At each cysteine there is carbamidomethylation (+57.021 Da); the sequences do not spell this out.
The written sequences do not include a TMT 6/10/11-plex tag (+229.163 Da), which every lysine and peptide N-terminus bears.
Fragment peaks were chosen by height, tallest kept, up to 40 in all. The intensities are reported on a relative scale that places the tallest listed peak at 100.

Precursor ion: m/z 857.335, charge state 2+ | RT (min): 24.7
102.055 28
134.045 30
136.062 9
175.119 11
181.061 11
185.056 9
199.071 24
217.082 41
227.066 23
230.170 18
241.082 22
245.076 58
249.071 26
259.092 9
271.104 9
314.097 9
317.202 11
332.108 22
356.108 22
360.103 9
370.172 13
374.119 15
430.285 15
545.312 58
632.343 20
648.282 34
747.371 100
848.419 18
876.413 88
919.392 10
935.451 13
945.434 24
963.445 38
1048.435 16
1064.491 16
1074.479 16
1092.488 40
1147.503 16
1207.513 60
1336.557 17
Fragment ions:
m/z 102.055: immonium E
m/z 134.045: y(1)
m/z 199.071: int. ES-H2O
m/z 217.082: int. ES
m/z 227.066: int. DE-H2O
m/z 230.170: whole tag
m/z 241.082: int. EE-H2O
m/z 245.076: int. DE
m/z 249.071: y(2)
m/z 259.092: int. EE
m/z 314.097: int. SDE-H2O
m/z 317.202: b(1)
m/z 332.108: int. SDE
m/z 356.108: int. EDE-H2O
m/z 360.103: y(3)-H2O
m/z 374.119: int. EDE
m/z 430.285: b(2)
m/z 545.312: b(3)
m/z 632.343: b(4)
m/z 747.371: b(5)
m/z 848.419: a(6)
m/z 876.413: b(6)
m/z 935.451: a(7)
m/z 945.434: b(7)-H2O
m/z 963.445: b(7)
m/z 1064.491: a(8)
m/z 1074.479: b(8)-H2O
m/z 1092.488: b(8)
m/z 1207.513: b(9)
m/z 1336.557: b(10)
Best hit: SLDSDESEDEEDD
Chance of being right: 0.99
Other possibilities: nothing close
Elemental formula: C63[13C]4H101N14[15N]O37; Calculated mass: 1712.6587 Da; Share of listed intensity explained: 87%; Cleavages seen: 12 of 12; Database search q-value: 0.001; Source protein: 28 kDa heat- and acid-stable phosphoprotein (PDAP1, Q13442); Residues: 57-69; Measured neutral mass: 1712.655 Da; Residues whose order the peaks leave open: none

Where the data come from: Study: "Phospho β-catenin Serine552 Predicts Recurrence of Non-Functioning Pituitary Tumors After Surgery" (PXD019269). Organism of origin: Homo sapiens. Recorded for this sample: material: pituitary tumour tissue; clinical group: non-functioning pituitary tumour; extract: TiO2 phosphopeptide enrichment; tmt channels: non-invasive/non-recurrent (126), invasive (127, 129), recurrent (130); fraction: bRPLC fraction 12. Peptides were generated by digestion with trypsin. Acquisition details: instrument LTQ Orbitrap, fragmentation HCD.